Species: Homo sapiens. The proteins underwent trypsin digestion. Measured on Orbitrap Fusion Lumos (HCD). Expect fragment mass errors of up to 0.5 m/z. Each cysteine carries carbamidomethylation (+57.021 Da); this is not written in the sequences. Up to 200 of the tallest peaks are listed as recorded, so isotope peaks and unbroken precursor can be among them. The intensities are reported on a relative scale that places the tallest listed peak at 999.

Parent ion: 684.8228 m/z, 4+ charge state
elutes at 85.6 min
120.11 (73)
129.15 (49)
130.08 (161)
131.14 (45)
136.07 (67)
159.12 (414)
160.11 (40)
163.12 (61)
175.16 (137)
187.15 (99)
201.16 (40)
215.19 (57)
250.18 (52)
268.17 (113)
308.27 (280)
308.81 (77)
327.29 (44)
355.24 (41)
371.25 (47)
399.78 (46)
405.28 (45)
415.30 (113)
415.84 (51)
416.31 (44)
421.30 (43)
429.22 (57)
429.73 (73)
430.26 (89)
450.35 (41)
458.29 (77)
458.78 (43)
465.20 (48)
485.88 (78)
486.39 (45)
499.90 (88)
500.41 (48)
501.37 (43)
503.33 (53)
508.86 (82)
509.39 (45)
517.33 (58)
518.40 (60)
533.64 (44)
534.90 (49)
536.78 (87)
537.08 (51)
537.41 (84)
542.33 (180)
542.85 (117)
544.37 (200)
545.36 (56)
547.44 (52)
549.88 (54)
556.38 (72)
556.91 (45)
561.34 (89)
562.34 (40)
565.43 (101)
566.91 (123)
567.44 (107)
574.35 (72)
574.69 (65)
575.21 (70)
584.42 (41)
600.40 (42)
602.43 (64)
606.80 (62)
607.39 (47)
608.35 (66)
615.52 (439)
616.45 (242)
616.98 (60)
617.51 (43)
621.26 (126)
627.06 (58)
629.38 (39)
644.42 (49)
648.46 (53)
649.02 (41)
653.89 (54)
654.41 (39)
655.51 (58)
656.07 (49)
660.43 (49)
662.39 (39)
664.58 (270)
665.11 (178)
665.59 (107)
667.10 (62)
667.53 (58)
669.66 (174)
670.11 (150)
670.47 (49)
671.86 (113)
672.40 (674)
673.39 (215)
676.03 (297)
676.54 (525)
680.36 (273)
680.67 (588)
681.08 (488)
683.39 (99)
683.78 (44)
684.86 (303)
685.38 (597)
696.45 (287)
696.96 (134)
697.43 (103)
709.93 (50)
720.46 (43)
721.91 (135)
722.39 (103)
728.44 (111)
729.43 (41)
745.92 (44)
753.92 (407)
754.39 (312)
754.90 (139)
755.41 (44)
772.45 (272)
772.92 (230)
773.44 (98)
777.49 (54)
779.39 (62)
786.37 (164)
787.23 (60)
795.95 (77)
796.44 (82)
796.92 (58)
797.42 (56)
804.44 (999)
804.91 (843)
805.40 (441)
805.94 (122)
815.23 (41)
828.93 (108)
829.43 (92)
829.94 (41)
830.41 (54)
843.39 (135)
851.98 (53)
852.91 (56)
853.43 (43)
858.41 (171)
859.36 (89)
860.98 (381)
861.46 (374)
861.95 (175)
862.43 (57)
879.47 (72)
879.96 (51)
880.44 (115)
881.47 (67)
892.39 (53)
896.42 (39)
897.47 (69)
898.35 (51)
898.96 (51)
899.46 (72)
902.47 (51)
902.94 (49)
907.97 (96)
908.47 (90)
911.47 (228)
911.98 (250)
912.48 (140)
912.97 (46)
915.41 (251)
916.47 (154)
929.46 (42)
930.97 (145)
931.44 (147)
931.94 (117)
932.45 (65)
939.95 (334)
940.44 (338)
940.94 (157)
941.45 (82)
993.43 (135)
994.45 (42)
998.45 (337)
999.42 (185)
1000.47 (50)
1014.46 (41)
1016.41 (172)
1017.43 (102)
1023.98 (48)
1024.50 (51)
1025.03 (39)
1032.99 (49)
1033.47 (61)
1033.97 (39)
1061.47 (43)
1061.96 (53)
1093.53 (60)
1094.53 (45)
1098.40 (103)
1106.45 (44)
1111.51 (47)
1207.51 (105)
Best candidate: [+43.0058]-SHFEQWGTLTDCVVM[+15.9949]RDPNTKR 0.65; alternatively anything else 0.35
Measured neutral mass: 2735.262 Da
Peak assignments:
ion	m/z
y1	175.16
y4	518.40
y5	615.52
y11^2	696.45
y13^2	804.44
y14^2	860.98
y15^2	911.47
y16^2	940.44
b2	268.17
b3	415.30
b4	544.37
b5	672.40
b6	858.41
b7	915.41
b8	1016.41
b8^2	508.86
b9^2	565.43
b8-18	998.45
parent-18^4	680.67
imm F	120.11
imm W	159.12
b4 M+1	545.36
b6 M+1	859.36
b7 M+1	916.47
b8-18 M+1	999.42
b8 M+1	1017.43